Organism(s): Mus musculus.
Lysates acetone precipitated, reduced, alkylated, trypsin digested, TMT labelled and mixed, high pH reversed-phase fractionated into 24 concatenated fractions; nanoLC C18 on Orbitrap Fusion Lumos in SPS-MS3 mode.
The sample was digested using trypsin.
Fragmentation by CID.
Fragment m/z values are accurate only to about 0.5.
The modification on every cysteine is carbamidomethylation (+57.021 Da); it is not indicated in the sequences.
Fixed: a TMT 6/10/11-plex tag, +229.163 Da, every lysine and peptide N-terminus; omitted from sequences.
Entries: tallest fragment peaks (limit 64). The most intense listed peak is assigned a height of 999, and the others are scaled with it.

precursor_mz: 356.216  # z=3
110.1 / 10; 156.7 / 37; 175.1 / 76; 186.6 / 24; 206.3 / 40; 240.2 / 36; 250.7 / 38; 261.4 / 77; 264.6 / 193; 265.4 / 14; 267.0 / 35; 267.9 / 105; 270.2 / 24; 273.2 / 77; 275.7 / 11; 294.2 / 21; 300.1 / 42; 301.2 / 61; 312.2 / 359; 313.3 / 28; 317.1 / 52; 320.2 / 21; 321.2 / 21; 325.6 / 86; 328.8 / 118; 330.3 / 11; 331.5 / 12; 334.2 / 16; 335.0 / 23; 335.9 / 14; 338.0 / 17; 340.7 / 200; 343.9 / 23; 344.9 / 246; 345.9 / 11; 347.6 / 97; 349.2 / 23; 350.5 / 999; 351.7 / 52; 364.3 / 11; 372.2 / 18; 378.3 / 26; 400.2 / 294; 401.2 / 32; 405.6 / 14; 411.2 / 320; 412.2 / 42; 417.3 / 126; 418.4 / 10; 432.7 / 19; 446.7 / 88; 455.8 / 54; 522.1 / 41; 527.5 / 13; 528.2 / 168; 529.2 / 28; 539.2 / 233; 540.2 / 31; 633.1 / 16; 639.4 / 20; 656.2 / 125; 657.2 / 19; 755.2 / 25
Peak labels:
ion	m/z
y(1) +R	175.1
y(2) +H	312.2
y(3) +V	411.2
y(4) +Q	539.2
y(4)^2	270.2
b(1) +A	301.2
b(2) +V	400.2
b(3) +Q	528.2
b(3)^2	264.6
b(4) +Q	656.2
b(4)^2	328.8
b(5)^2 +V	378.3
b(6)^2 +H	446.7
y(2)-18	294.2
a(1)	273.2
prec-18^3	350.5
b(2) 13C	401.2
y(3) 13C	412.2
b(3) 13C	529.2
y(4) 13C	540.2
b(4) 13C	657.2
Leading candidate: AVQQVHR
Certainty: almost certain, 99%
Molecular formula: C43[13C]4H80N15[15N]O12
Calculated monoisotopic mass: 1065.6246 Da
Cleavages seen: 6 of 6
Observed mass: 1065.626 Da